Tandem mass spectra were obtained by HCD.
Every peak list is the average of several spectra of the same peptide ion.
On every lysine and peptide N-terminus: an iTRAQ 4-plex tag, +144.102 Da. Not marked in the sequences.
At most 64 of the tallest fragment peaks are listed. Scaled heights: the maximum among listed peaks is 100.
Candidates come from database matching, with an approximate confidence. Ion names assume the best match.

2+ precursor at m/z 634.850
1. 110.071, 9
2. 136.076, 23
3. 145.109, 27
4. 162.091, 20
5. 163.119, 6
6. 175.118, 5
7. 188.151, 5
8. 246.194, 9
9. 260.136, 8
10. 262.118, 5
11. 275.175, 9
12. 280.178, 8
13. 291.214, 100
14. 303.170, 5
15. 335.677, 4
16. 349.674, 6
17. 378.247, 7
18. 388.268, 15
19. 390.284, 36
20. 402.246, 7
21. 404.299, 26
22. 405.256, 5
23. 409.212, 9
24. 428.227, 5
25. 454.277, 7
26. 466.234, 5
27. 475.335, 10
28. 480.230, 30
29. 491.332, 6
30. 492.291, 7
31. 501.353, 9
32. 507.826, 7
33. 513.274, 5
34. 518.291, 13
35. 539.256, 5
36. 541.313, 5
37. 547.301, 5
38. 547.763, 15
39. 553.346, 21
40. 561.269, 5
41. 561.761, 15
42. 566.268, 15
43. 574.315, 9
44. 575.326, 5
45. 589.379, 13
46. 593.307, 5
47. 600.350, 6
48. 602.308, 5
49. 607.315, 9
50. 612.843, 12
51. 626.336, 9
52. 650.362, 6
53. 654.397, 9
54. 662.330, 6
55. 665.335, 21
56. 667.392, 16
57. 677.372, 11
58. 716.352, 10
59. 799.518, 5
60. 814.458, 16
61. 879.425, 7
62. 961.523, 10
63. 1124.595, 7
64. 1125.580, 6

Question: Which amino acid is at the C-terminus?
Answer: K, that is, lysine.

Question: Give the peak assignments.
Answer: 291.21 -> y1; 390.28 -> y2; 553.35 -> y3; 667.39 -> y4; 814.46 -> y5; 961.52 -> y6; 602.31 -> b3; 716.35 -> b4; 650.36 -> y4-NH3; 280.18 -> a1; 574.32 -> a3; 626.34 -> precursor-NH3++; 136.08 -> Y immonium; 145.11 -> cleaved tag; 575.33 -> a3 iso1

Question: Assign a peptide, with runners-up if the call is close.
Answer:
* YFFNYVK (almost certain)

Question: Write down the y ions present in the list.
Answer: y1, y2, y3, y4, y5 and y6.

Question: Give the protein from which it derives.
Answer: Cysteine desulfurase IscS (IscS, Q8IBI5), residues 417 to 423.

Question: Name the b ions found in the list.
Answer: b3 and b4.

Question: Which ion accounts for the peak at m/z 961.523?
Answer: The peak at m/z 961.523 is y6: the last 6 residues (FFNYVK), charge 1+.